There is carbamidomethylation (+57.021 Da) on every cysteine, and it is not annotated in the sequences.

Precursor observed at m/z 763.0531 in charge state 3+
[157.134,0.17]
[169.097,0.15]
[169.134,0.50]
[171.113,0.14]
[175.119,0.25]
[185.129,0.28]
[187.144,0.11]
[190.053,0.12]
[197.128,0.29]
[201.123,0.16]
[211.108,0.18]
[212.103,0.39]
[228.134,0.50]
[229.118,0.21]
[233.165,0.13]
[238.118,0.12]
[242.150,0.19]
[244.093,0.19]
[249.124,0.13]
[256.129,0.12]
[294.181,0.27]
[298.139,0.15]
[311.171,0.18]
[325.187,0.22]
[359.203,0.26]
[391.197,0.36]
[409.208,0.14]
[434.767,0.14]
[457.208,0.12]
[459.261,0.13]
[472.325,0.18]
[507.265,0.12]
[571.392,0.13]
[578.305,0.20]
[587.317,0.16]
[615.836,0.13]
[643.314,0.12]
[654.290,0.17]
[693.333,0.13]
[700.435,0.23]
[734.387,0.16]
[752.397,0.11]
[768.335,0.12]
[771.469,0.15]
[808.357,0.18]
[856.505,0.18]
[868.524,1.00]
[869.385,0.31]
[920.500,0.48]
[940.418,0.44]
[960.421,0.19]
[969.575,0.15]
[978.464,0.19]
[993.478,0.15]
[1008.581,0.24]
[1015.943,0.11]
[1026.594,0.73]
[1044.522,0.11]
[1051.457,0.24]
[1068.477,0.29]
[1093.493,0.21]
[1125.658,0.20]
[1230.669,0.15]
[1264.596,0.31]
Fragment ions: y2 at 294.181; y3 at 409.208; y5 at 654.290; y6 at 768.335; y7 at 869.385; y8 at 940.418; y9 at 1068.477; y11 at 1264.596; b2 at 228.134; b3 at 391.197; b6 at 752.397; y9-NH3 at 1051.457; b2-NH3 at 211.108; b5-H2O at 587.317; b6-H2O at 734.387; internal GTP-H2O at 238.118; internal GTP at 256.129; internal PVQ at 325.187
Best match: INYLTFIGTPVQATNMNDFK (99%)
Modifications: none; Calculated monoisotopic mass: 2286.1355 Da; Error: +0.9 ppm; Explained intensity: 30%; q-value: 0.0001; Source protein: Thioredoxin-like protein 1 (txnl1, A0A8C4DQ79); Protein positions: 260-279; Precursor neutral mass: 2286.137 Da; Order taken from the database: I1-N2, L4-F6, I7-T9, P10-V11, M16-N17, F19-K20

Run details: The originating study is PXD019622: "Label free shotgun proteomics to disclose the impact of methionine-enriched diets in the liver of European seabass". The sample was sourced from Dicentrarchus labrax. Recorded for this sample: material: liver; time: 85 days of feeding. The enzyme used for digestion was trypsin. The spectra were recorded on Q Exactive.